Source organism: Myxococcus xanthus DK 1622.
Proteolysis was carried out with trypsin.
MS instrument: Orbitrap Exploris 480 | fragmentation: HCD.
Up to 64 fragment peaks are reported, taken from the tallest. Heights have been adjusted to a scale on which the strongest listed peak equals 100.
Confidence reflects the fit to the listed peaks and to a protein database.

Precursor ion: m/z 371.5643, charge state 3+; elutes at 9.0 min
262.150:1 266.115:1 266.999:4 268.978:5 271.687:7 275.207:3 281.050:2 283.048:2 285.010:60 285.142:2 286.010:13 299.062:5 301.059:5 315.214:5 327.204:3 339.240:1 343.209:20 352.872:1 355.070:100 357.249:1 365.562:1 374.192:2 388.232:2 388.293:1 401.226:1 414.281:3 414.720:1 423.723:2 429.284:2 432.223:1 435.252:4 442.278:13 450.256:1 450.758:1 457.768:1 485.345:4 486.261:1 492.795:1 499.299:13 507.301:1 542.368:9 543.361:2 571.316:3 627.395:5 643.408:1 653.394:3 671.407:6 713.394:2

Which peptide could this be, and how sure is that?
RSVVEGPLKK 0.99

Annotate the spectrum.
ion	m/z
y2	275.207
y3	388.293
y4	485.345
y5	542.368
y5^2	271.687
y6	671.407
b3	343.209
b4	442.278
b5	571.316
y6-H2O	653.394
y6-H2O^2	327.204
a3	315.214
a4	414.281
precursor-H2O^3	365.562
PLK internal	339.240

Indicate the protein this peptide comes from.
Probable ATP-binding protein YbiT (MXAN_3339, Q1D735), residues 577 to 586.

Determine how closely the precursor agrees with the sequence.
Error in ppm: -0.2 (calculated m/z 371.5644).